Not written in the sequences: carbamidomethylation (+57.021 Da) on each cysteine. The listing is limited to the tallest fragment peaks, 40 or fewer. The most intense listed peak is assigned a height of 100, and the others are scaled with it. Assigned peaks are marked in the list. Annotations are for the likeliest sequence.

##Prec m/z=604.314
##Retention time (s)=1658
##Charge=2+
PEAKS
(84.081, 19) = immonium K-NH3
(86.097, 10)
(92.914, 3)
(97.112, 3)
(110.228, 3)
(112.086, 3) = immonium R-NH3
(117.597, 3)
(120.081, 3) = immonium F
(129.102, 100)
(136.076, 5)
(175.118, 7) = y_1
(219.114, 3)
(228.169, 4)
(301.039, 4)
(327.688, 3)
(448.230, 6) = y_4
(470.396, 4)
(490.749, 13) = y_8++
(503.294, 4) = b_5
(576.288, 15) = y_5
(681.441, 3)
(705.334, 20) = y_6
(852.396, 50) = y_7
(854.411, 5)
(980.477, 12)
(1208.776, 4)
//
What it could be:
1. AGVKFEQAMAR | firm, 99%
Formula: C52H86N16O15S; Explained intensity: 45%; Cleavages seen: 6 of 10; Order not fixed by the main ion series: A1-V3, A8-A10

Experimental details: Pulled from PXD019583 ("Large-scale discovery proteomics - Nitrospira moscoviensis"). Sampled organism(s): Nitrospira moscoviensis. Experimental condition: run type: fraction series; strain: M-1; genome: NZ_CP011801.1; material: cells; medium: NOB mineral salts medium with nitrite; setting: membrane bioreactor, steady state; extract: soluble protein fraction, high pH reversed-phase fractionated; fraction: high pH fraction 4. Digested with trypsin. Measurements were performed with Q Exactive as the instrument.